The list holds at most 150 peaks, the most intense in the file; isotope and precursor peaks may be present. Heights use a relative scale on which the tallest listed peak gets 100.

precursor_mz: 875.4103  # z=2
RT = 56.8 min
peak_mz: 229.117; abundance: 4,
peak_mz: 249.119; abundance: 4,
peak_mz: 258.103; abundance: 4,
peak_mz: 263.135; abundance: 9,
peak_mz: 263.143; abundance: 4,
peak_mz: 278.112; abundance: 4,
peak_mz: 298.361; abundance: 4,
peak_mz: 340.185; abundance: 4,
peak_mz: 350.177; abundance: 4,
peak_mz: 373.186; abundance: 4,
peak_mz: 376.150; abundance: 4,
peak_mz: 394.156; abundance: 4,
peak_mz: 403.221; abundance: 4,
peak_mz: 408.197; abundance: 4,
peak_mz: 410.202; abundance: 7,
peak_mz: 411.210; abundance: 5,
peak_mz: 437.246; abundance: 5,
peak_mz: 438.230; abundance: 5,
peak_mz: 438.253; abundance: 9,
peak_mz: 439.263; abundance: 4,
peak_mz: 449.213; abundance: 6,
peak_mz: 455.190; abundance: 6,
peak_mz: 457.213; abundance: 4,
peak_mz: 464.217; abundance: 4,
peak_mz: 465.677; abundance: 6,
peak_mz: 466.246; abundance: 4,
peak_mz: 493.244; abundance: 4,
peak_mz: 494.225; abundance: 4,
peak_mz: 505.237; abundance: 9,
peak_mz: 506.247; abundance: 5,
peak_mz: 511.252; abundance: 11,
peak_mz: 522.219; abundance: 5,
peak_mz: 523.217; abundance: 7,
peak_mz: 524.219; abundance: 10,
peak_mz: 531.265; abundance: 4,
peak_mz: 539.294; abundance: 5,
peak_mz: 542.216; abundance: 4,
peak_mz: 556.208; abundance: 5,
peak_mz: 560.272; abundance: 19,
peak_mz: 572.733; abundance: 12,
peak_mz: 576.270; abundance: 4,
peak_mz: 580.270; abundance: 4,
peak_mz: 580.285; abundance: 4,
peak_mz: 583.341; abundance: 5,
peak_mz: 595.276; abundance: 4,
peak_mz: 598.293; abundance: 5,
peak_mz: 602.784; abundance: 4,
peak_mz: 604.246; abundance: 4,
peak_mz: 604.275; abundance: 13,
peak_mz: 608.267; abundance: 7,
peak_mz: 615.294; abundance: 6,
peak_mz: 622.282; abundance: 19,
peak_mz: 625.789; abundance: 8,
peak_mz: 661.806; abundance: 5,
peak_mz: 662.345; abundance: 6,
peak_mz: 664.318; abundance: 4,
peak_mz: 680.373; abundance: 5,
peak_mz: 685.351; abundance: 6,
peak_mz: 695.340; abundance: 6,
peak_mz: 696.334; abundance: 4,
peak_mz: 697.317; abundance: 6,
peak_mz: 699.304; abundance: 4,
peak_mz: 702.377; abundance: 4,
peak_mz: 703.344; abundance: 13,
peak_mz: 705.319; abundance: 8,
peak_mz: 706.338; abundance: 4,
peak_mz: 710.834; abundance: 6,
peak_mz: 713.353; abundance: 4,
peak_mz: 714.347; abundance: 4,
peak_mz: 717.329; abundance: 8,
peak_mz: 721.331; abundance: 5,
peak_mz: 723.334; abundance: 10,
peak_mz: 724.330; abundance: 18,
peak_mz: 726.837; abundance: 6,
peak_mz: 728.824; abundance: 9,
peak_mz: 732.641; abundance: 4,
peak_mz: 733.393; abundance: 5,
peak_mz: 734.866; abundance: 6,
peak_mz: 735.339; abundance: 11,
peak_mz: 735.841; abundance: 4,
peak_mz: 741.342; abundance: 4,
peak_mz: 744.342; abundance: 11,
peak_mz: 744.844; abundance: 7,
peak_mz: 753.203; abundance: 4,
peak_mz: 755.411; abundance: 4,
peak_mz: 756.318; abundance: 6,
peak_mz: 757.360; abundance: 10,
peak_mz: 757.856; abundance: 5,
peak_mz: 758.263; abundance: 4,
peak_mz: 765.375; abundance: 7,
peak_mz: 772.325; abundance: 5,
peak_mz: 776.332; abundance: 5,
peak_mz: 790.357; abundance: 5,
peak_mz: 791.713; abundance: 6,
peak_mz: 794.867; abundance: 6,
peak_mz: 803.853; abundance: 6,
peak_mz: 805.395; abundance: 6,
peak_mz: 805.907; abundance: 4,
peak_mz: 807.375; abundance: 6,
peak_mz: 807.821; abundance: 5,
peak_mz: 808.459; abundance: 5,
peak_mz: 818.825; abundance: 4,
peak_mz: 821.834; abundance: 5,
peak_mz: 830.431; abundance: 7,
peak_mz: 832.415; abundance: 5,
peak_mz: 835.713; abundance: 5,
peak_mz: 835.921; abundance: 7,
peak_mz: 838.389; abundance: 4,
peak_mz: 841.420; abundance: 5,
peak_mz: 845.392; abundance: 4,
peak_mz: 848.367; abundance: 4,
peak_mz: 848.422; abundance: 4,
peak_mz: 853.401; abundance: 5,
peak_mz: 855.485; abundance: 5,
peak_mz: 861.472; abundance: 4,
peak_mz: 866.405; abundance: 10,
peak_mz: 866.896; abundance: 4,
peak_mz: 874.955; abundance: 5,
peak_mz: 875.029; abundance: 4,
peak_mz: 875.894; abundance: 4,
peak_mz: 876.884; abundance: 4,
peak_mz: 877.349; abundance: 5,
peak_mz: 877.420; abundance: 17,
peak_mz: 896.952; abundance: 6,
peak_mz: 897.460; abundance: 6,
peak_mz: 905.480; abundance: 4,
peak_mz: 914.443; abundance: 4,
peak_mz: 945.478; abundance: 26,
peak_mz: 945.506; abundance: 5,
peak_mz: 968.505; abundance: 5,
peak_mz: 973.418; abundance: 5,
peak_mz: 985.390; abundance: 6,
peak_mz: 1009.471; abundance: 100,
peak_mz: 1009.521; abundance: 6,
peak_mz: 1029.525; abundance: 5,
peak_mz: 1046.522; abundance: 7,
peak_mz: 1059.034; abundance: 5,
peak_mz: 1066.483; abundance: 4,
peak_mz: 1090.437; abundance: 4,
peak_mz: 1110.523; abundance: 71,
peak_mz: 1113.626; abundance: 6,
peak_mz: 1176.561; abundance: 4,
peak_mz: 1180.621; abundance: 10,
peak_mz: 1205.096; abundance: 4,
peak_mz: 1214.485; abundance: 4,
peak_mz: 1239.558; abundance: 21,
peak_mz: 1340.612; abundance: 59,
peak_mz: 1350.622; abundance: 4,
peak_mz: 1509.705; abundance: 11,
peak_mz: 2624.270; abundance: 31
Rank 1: VYFTETPDM[+15.9949]NVYVR - probable
Monoisotopic mass: 1748.8080 Da
Precursor mass error: -1.1 ppm
Cleavages seen: 8 of 13
Residues whose order the peaks leave open: V1-Y2, D8-N10, Y12-R14
Fragment matches:
- b2, 263.14
- b3, 410.20
- y3, 437.25
- b4-H2O, 493.24
- y8++, 505.24
- b4, 511.25
- b5-H2O, 622.28
- y11-H2O++, 661.81
- b6-H2O, 723.33
- y6-CH4SO, 733.39
- y12-H2O++, 735.34
- y12-H2O++ 13C, 735.84
- b6, 741.34
- y12++, 744.34
- y12++ 13C, 744.84
- b7, 838.39
- y7-CH4SO, 848.42
- precursor-H2O++, 866.41
- precursor-NH3++, 866.90
- y8-CH4SO, 945.48
- y8, 1009.47
- y9-CH4SO, 1046.52
- y9, 1110.52
- b10, 1214.49
- y10, 1239.56
- y11, 1340.61

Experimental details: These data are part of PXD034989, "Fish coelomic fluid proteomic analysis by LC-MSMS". The protease here was trypsin. The measurements were made on timsTOF Pro.